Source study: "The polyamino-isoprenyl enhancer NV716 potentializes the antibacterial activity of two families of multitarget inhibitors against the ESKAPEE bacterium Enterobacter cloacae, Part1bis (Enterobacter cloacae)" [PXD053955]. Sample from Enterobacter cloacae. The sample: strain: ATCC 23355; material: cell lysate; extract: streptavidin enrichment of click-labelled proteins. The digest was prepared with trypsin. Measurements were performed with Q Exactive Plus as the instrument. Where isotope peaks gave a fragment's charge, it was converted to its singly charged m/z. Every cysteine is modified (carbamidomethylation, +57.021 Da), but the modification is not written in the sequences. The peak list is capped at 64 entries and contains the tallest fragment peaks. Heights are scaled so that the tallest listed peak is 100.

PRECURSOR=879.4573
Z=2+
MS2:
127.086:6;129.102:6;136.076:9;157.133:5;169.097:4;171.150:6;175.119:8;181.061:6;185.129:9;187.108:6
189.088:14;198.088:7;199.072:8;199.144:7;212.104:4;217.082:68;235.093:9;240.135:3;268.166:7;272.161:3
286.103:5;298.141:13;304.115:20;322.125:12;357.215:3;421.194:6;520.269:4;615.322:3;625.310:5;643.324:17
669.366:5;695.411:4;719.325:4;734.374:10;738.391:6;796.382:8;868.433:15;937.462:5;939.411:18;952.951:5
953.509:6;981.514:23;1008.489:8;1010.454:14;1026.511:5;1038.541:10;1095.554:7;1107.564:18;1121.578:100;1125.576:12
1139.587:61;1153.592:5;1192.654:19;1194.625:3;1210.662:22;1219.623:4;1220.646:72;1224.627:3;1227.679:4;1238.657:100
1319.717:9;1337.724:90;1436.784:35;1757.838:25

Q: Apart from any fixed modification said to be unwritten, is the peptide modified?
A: No modifications to list.

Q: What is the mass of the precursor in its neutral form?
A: Multiplying (m/z − 1.00728) by 2 gives a neutral mass of 1756.900 Da.

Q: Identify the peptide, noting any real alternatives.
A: IASFSHPQIGTVVVSES
Confidence in the match: 99%
Competing matches: none

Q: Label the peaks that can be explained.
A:
157.13: a2
169.10: internal VS-H2O
171.15: internal VV-CO
185.13: b2
187.11: internal VS
199.14: internal VV
217.08: y2-H2O
235.09: y2
272.16: b3
304.12: y3-H2O
322.13: y3
357.22: internal GTVV
421.19: y4
615.32: a6
625.31: b6-H2O
643.32: b6
669.37: b13^2+
868.43: b8
981.51: b9
1038.54: b10
1121.58: b11-H2O
1139.59: b11
1210.66: a12
1220.65: b12-H2O
1238.66: b12
1319.72: b13-H2O
1337.72: b13
1436.78: b14

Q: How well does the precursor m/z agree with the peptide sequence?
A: The error is +0.3 ppm relative to the theoretical m/z of 879.4571.

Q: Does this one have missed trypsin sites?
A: Missed sites: 0.

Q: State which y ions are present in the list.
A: y2, y3 and y4.